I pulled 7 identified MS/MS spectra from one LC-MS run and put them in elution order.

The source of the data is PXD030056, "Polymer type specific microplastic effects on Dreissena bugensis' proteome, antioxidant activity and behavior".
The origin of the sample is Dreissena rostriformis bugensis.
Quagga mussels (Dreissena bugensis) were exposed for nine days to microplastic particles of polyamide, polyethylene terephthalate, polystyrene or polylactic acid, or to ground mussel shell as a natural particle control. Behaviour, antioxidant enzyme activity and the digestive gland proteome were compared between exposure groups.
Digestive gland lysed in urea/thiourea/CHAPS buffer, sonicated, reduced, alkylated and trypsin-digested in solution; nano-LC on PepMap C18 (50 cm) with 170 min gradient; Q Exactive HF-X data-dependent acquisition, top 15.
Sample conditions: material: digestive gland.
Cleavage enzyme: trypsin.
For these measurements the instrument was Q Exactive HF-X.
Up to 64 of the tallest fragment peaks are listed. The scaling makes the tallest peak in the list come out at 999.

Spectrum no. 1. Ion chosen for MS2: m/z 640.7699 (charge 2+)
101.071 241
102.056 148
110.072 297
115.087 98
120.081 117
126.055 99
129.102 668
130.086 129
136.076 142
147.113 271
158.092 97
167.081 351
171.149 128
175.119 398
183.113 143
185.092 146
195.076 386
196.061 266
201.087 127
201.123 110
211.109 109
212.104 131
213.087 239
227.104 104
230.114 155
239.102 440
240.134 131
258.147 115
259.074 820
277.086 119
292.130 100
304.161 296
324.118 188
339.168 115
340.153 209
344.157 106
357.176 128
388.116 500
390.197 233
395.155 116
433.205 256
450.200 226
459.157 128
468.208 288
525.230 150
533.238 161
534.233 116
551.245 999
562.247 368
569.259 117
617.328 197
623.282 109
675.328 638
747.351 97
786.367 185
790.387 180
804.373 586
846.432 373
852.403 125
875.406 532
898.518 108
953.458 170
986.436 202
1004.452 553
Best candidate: EM(ox)EAELEEER
How sure: confident
Explained intensity: 39%
Bonds covered: 8 of 9
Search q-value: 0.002
Order not shown by the fragments: E1-M2
Fragment assignments: {"a1": 102.056, "y1-NH3": 158.092, "y1": 175.119, "b2-CH4SO": 213.087, "b2-H2O": 259.074, "b2": 277.086, "y2": 304.161, "b3-H2O": 388.116, "y3": 433.205, "b4-H2O": 459.157, "y4": 562.247, "y5": 675.328, "y6-H2O": 786.367, "y6": 804.373, "y7": 875.406, "y8-H2O": 986.436, "y8": 1004.452}

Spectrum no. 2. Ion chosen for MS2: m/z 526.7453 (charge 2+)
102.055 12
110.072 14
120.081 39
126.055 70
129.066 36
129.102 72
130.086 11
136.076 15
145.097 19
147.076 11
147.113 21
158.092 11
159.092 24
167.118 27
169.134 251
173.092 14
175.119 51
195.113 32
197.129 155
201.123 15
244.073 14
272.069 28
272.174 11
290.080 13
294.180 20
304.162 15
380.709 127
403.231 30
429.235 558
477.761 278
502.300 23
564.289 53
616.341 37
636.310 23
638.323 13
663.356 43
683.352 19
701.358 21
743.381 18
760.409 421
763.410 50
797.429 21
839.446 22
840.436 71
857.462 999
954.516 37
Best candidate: EC(cam)FNVVER
How sure: probable
Explained intensity: 8%
Bonds covered: 6 of 7
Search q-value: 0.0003
Order not shown by the fragments: E1-C2
Fragment assignments: {"a1": 102.055, "imm. F": 120.081, "y1-NH3": 158.092, "y1": 175.119, "b2-H2O": 272.069, "b2": 290.080, "y2": 304.162, "y3": 403.231, "y4": 502.300, "y5": 616.341, "y6": 763.410}
Probably co-isolated: VPPPVNQFR [z=2] - b2 197.129, b3 294.180, y4 564.289, y5 663.356, y6 760.409, y7 857.462, y8 954.516

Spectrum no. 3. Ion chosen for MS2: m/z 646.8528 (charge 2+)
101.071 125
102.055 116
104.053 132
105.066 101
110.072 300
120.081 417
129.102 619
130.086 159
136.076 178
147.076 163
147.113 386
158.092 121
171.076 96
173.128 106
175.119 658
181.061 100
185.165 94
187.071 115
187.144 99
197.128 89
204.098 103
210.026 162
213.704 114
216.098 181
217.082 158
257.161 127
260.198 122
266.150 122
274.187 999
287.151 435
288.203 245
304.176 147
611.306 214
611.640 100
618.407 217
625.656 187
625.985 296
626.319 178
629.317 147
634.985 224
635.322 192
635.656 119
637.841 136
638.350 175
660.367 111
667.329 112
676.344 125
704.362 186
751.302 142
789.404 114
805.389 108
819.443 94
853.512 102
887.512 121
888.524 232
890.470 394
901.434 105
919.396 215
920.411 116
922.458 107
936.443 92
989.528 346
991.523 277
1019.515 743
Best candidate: FRVTESVAEVR
How sure: confident
Explained intensity: 40%
Bonds covered: 7 of 10
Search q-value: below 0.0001
Order not shown by the fragments: F1-R2, V3-T4, S6-V7
Fragment assignments: {"imm. E": 102.055, "imm. F": 120.081, "y1-NH3": 158.092, "y1": 175.119, "y2-NH3": 257.161, "y2": 274.187, "b2-NH3": 287.151, "b2": 304.176, "parent-H2O(2+)": 637.841, "y6": 660.367, "y7": 789.404, "b7": 819.443, "b8": 890.470, "y9": 989.528, "a9": 991.523, "b9": 1019.515}

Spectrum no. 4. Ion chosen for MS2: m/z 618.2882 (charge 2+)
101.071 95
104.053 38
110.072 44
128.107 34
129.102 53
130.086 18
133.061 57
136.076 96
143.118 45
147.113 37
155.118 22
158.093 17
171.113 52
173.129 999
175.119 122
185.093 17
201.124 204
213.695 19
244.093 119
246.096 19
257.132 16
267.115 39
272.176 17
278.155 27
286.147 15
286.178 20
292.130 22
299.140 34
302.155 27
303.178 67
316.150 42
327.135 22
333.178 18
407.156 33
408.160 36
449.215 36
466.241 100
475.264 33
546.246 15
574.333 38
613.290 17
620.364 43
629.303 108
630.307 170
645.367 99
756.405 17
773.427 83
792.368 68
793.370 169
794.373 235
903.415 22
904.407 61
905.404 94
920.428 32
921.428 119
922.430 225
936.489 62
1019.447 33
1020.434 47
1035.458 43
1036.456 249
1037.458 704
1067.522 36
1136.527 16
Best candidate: TVDQYYYGAR
How sure: confident
Explained intensity: 38%
Bonds covered: 7 of 9
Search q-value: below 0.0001
Order not shown by the fragments: T1-V2, G8-A9
Fragment assignments: {"imm. Q": 101.071, "imm. Y": 136.076, "y1-NH3": 158.093, "a2": 173.129, "y1": 175.119, "b2": 201.124, "int(YGA)": 292.130, "y3": 303.178, "b3": 316.150, "int(DQY)": 407.156, "y4-NH3": 449.215, "y4": 466.241, "y5": 629.303, "y6": 792.368, "y7": 920.428, "y8": 1035.458}

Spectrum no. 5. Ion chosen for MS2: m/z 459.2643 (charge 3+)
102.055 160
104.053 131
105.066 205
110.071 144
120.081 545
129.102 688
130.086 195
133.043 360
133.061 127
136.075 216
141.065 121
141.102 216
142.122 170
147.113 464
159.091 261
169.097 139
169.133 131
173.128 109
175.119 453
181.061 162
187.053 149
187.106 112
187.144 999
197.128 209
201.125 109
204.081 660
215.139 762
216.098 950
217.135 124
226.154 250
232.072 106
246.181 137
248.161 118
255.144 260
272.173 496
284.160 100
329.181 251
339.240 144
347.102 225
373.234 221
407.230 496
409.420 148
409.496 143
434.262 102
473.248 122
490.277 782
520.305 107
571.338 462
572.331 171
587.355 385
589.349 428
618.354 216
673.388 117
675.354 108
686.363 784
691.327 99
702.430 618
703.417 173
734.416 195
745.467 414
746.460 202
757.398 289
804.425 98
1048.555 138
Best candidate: ITLTSDPKLPYK
How sure: confident
Explained intensity: 29%
Bonds covered: 6 of 11
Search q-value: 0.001
Order not shown by the fragments: I1-T2, T4-D6, P7-K8, P10-Y11
Fragment assignments: {"y1-H2O": 129.102, "y1-NH3": 130.086, "imm. Y": 136.075, "y1": 147.113, "a2": 187.144, "b2-H2O": 197.128, "b2": 215.139, "int(PKL)": 339.240, "y6(2+)": 373.234, "y3": 407.230, "y4": 520.305, "y10-H2O(2+)": 572.331, "y6": 745.467, "y9": 1048.555}

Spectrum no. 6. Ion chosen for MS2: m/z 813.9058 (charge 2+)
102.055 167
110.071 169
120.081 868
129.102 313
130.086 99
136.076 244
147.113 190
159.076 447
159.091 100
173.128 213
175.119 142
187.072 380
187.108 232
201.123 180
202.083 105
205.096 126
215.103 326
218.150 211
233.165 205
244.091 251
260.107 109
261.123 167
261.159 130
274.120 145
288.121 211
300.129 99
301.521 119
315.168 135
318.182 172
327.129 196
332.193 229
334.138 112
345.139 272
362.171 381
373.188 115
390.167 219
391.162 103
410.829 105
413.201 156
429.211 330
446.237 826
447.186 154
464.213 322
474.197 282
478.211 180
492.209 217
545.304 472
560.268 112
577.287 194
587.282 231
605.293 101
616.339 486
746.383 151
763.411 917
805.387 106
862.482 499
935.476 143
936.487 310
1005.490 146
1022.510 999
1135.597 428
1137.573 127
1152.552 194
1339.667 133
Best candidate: TGEGFLC(cam)VFAVNNAK
How sure: probable
Explained intensity: 75%
Bonds covered: 13 of 14
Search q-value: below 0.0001
Order not shown by the fragments: T1-G2
Fragment assignments: {"imm. E": 102.055, "imm. F": 120.081, "y1-H2O": 129.102, "y1-NH3": 130.086, "y1": 147.113, "b2": 159.076, "int(GE)": 187.072, "y2-NH3": 201.123, "int(GF)": 205.096, "y2": 218.150, "int(FL-CO)": 233.165, "int(GEG)": 244.091, "int(C(cam)V)": 260.107, "int(FL)": 261.159, "int(LC(cam))": 274.120, "b3": 288.121, "int(NNA)": 300.129, "y3-NH3": 315.168, "int(GFL)": 318.182, "b4-H2O": 327.129, "y3": 332.193, "int(EGF)": 334.138, "b4": 345.139, "int(LC(cam)V)": 373.188, "int(GEGF)": 391.162, "y4-NH3": 429.211, "y4": 446.237, "a5": 464.213, "b5-H2O": 474.197, "int(GFLC(cam))": 478.211, "b5": 492.209, "y5": 545.304, "b6-H2O": 587.282, "b6": 605.293, "y6": 616.339, "y7-NH3": 746.383, "y7": 763.411, "parent-NH3(2+)": 805.387, "y8": 862.482, "y9-NH3": 1005.490, "y9": 1022.510, "y10": 1135.597}

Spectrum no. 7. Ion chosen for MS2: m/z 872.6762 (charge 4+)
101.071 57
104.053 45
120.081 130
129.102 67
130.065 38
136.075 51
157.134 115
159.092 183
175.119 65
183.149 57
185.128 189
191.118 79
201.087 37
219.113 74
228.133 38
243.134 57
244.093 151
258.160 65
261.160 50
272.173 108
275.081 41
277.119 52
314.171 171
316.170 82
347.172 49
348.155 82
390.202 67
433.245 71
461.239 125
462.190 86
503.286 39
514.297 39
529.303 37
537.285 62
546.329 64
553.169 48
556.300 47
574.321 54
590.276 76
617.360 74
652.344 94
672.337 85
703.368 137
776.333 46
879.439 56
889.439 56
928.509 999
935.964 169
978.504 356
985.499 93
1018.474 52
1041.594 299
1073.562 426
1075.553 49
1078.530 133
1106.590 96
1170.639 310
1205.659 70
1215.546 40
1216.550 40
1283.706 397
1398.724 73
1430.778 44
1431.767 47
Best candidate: ALMMSQNLEAGSVWVNC(cam)YDIVKPQTPFGGFK
How sure: probable
Explained intensity: 33%
Bonds covered: 12 of 30
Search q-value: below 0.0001
Order not shown by the fragments: A1-L2, M4-N7, A10-V13, N16-I20, P23-T25, P26-K31
Fragment assignments: {"imm. Q": 101.071, "imm. M": 104.053, "imm. F": 120.081, "y1-H2O": 129.102, "imm. Y": 136.075, "a2": 157.134, "imm. W": 159.092, "b2": 185.128, "int(LEA)": 314.171, "b3": 316.170, "int(NC(cam)YD)": 553.169, "y6": 652.344, "b7": 776.333, "b8": 889.439, "y16(2+)": 935.964, "y9": 978.504, "y17(2+)": 985.499, "b9": 1018.474, "y18(2+)": 1078.530, "y10": 1106.590, "y11": 1205.659, "b12-H2O": 1215.546, "b12-NH3": 1216.550}